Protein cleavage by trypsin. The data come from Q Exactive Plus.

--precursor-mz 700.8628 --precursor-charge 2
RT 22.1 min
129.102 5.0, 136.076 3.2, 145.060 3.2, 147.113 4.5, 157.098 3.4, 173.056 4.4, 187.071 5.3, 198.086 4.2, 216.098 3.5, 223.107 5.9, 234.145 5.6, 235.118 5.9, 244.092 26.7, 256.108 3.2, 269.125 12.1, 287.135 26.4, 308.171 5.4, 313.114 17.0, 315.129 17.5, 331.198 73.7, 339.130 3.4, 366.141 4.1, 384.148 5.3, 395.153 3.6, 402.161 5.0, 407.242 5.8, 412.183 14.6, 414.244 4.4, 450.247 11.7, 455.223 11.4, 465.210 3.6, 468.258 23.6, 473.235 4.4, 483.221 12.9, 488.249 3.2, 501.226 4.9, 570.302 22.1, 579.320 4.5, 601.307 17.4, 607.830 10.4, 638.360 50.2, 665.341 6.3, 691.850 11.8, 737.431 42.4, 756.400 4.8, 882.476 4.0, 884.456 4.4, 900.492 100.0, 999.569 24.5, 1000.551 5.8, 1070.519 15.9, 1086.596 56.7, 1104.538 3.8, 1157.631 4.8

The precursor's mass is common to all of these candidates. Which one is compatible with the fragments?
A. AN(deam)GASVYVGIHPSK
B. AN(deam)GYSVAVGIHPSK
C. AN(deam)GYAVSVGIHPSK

AN(deam)GASVYVGIHPSK, option A.

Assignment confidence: 99%
Ion assignments: 129.102 y(1)-H2O; 136.076 imm Y; 145.060 int N(deam)G-CO; 147.113 y(1); 157.098 int VG; 173.056 int N(deam)G; 187.071 b(2); 216.098 a(3); 234.145 y(2); 235.118 int HP; 244.092 b(3); 287.135 a(4); 308.171 int GIH; 315.129 b(4); 331.198 y(3); 384.148 b(5)-H2O; 402.161 b(5); 407.242 int VGIH; 450.247 y(4)-H2O; 468.258 y(4); 473.235 a(6); 483.221 b(6)-H2O; 501.226 b(6); 579.320 y(11)²⁺; 607.830 y(12)²⁺; 638.360 y(6); 665.341 y(13)²⁺; 691.850 precursor-H2O²⁺; 737.431 y(7); 882.476 y(8)-H2O; 900.492 y(8); 999.569 y(9); 1070.519 b(11); 1086.596 y(10); 1157.631 y(11)